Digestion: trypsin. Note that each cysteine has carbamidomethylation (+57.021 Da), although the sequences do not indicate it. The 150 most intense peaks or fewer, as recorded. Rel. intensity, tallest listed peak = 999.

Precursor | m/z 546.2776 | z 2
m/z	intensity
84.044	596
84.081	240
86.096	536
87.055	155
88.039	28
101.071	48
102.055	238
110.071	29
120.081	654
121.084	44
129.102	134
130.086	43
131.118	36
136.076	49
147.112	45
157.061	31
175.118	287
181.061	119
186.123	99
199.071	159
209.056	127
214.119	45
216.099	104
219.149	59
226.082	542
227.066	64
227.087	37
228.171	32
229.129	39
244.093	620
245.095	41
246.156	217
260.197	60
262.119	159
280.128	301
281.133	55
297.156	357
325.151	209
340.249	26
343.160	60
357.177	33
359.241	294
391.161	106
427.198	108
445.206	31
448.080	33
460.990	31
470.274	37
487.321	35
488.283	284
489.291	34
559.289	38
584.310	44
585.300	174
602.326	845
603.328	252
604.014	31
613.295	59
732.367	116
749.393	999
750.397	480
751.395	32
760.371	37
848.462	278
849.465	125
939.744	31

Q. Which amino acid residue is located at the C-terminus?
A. Arginine, i.e. R.

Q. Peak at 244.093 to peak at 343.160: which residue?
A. The gap amounts to 99.067; the matching residue is valine (V) at residue mass 99.068.

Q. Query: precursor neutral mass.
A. 1090.541 Da, calculated as (m/z − 1.00728) × 2.

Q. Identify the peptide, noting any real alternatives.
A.
- ENVFNEIAR 99%

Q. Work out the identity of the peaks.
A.
84.044	imm(E-H2O)
86.096	imm(L/I)
87.055	imm(N)
102.055	a1
120.081	imm(F)
121.084	imm(F) iso1
175.118	y1
186.123	int. NV-CO
214.119	int. NV
216.099	a2
226.082	b2-H2O
227.066	b2-NH3
227.087	b2-H2O iso1
229.129	y2-NH3
244.093	b2
245.095	b2 iso1
246.156	y2
262.119	int. FN
325.151	b3-H2O
343.160	b3
357.177	int. NEI
359.241	y3
391.161	int. FNE
470.274	y4-H2O
488.283	y4
489.291	y4 iso1
584.310	y5-H2O
585.300	y5-NH3
602.326	y5
603.328	y5 iso1
732.367	y6-NH3
749.393	y6
750.397	y6 iso1
751.395	y6 iso2
848.462	y7
849.465	y7 iso1

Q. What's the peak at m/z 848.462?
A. Ion y7 is the peak at m/z 848.462: the last 7 residues (VFNEIAR), charge 1+.